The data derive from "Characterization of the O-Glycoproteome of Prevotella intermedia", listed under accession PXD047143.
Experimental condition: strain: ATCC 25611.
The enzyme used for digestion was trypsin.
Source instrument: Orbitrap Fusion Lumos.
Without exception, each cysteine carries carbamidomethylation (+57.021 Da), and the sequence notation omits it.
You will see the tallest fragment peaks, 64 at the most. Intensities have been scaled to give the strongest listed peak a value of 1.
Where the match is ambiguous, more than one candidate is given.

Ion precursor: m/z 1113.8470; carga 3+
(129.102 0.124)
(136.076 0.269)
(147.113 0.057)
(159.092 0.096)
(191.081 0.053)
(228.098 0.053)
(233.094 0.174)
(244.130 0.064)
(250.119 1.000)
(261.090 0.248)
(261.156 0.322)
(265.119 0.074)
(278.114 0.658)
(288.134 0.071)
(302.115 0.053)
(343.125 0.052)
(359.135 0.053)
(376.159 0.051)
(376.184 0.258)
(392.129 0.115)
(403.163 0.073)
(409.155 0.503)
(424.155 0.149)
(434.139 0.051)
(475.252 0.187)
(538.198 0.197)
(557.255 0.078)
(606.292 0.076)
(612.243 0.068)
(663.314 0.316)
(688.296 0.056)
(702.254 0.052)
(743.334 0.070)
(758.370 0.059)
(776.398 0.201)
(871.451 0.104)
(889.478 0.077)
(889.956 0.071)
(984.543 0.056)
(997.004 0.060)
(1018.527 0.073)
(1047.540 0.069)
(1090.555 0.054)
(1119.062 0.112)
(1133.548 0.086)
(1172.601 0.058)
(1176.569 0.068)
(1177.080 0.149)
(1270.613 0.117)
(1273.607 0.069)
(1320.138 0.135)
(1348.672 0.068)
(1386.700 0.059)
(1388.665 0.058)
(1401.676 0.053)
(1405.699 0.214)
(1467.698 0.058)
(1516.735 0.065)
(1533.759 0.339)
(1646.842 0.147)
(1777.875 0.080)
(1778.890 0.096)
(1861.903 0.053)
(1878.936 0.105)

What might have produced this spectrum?
NYMEYTWDGSTLTMLGAGSKDEILGMVDNK
ID confidence: near certain

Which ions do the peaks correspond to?
129.102 y1-H2O, 136.076 immonium Y, 147.113 y1, 159.092 immonium W, 233.094 int TM, 244.130 y2-NH3, 250.119 a2, 261.090 b2-NH3, 261.156 y2, 265.119 int YT, 278.114 b2, 288.134 int TW, 302.115 int WD, 359.135 int WDG, 376.184 y3, 392.129 b3-NH3, 403.163 int TWD, 409.155 b3, 424.155 int YME, 475.252 y4, 538.198 b4, 606.292 y5, 663.314 y6, 758.370 y15-H2O++, 776.398 y7, 889.478 y8, 1018.527 y9, 1090.555 y21++, 1119.062 y22++, 1133.548 y10, 1176.569 y23++, 1177.080 y23++ isotope, 1320.138 y25++, 1348.672 y12, 1388.665 y13-NH3, 1401.676 y26++, 1405.699 y13, 1516.735 y15-NH3, 1533.759 y15, 1646.842 y16, 1777.875 y17, 1778.890 y17 isotope, 1861.903 y18-NH3, 1878.936 y18

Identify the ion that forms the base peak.
m/z 250.119 represents a2, namely the first 2 residues (NY), charge 1+, minus CO.

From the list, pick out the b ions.
b2, b3 and b4.

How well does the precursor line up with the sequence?
m/z calculated: 1113.8454. Resulting error: +1.4 ppm.

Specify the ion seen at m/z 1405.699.
The ion at m/z 1405.699 is y13, corresponding to the last 13 residues (GSKDEILGMVDNK), charge 1+.